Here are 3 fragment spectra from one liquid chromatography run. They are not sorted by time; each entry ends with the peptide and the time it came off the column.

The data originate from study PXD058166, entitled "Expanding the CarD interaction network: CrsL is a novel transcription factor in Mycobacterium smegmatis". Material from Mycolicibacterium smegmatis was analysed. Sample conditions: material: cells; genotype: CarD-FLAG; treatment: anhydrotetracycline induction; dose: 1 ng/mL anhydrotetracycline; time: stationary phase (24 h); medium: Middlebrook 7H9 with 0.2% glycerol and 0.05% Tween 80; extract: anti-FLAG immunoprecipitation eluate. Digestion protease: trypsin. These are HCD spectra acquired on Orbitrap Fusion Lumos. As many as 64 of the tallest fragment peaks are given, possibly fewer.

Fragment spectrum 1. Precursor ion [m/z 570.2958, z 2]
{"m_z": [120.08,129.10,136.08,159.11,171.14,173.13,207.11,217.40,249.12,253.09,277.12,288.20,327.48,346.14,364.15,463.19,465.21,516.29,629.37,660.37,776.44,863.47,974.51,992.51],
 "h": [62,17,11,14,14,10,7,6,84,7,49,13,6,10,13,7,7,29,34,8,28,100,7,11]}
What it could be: {"FESFINNLR": "confident, 99%"}
Peak assignments: 120.08 is immonium F, 249.12 is a2+, 277.12 is b2+, 288.20 is y2+, 346.14 is b3-H2O+, 364.15 is b3+, 516.29 is y4+, 629.37 is y5+, 776.44 is y6+, 863.47 is y7+, 974.51 is y8-H2O+, 992.51 is y8+
Retention time: 43.9 min

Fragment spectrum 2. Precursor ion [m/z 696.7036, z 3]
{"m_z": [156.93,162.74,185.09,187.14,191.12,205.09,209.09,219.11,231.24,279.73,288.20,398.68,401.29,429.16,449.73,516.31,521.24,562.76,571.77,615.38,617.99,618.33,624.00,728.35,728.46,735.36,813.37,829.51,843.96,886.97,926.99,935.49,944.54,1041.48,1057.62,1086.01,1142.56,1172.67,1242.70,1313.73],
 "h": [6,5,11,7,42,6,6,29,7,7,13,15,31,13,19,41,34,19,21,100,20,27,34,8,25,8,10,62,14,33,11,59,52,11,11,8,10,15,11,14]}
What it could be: {"FAPSEDKAANLDTIVDLLR": "confident, 99%"}
Peak assignments: 185.09 is internal-PS, 191.12 is a2+, 219.11 is b2+, 288.20 is y2+, 401.29 is y3+, 429.16 is internal-PSED, 516.31 is y4+, 615.38 is y5+, 624.00 is y17+++, 728.46 is y6+, 829.51 is y7+, 886.97 is y16++, 926.99 is y17-NH3++, 935.49 is y17++, 944.54 is y8+, 1057.62 is y9+, 1242.70 is y11+, 1313.73 is y12+
Retention time: 61.0 min

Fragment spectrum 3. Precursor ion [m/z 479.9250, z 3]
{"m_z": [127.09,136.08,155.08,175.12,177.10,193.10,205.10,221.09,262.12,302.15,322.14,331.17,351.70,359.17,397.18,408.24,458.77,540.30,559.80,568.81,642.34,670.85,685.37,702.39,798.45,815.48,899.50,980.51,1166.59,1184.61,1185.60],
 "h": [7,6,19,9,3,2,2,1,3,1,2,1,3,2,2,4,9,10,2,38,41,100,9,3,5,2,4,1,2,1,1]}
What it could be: {"PGFGYTLGNSLRR": "confident, 99%"}
Peak assignments: 127.09 is a2+, 136.08 is immonium Y, 155.08 is b2+, 175.12 is y1+, 177.10 is internal-GF-CO, 193.10 is internal-GY-CO, 205.10 is internal-GF, 221.09 is internal-GY, 262.12 is internal-GFG, 302.15 is b3+, 322.14 is internal-GYT, 331.17 is a4+, 351.70 is y6++, 359.17 is b4+, 408.24 is y7++, 458.77 is y8++, 540.30 is y9++, 559.80 is y10-H2O++, 568.81 is y10++, 642.34 is y11++, 670.85 is y12++, 685.37 is y6-NH3+, 702.39 is y6+, 798.45 is y7-NH3+, 815.48 is y7+, 899.50 is y8-NH3+
Retention time: 51.7 min